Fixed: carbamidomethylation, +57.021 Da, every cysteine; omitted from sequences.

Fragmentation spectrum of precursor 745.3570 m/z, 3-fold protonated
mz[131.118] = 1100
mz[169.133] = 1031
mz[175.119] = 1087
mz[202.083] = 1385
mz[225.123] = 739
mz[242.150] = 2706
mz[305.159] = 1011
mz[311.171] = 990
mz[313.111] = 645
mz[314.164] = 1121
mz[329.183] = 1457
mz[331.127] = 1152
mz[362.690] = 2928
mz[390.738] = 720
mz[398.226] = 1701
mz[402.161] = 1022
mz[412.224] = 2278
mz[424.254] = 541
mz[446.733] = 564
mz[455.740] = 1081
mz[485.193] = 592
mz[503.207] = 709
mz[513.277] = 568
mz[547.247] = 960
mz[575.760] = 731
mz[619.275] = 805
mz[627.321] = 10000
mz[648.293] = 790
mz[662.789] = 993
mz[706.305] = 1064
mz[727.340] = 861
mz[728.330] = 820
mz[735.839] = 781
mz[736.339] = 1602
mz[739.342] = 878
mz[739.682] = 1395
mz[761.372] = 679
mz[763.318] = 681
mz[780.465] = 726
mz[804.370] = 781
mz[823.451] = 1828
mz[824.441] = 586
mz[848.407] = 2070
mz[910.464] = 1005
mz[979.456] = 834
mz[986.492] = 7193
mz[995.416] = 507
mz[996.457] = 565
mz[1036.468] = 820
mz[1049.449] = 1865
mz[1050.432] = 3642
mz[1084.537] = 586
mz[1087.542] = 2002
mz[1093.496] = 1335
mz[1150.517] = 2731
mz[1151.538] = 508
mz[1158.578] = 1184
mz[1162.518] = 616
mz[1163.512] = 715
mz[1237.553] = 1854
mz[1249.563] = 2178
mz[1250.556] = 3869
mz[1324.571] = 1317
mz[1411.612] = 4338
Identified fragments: 627.321 b6, 1411.612 y14, 362.690 b7²⁺, 1150.517 y11, 412.224 b4, 848.407 y7, 1237.553 y12, 823.451 b8, 739.682 parent-NH3³⁺, 202.083 int(SGG), 1093.496 y10, 1324.571 y13, 314.164 b6²⁺, 175.119 y1, 455.740 b9²⁺, 706.305 y14²⁺, 305.159 b6-H2O²⁺, 910.464 b9, 662.789 y13²⁺, 311.171 int(NPV), 547.247 y10²⁺, 739.342 parent-H2O³⁺, 979.456 y8, 1036.468 y9, 728.330 b16-H2O²⁺, 619.275 y12²⁺, 804.370 y16²⁺, 575.760 y11²⁺, 761.372 y6, 1084.537 b11, 513.277 b5, 446.733 b9-H2O²⁺
Putative peptide: RSPATNPVSSSGGGMSDDDKIR (0.99)
Modifications: none; Elemental formula: C88H148N30O36S; Monoisotopic mass: 2233.0393 Da; Explained intensity: 53%; Backbone bonds with an ion: 14 of 21; Protein: Conserved oligomeric Golgi complex subunit 2 (Cog2, Q921L5); Residues: 664-685; Taxon: Mus musculus; Residues the ladder does not order: R1-A4, D17-I21

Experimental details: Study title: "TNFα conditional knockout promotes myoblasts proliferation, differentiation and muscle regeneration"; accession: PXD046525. Species: Mus musculus. Recorded for this sample: material: primary myoblasts; genotype: floxed control (Tnf flox); time: 2 days differentiation; extract: cytoplasmic protein fraction. The protease here was trypsin. Fragmentation: HCD; instrument: Orbitrap Exploris 480.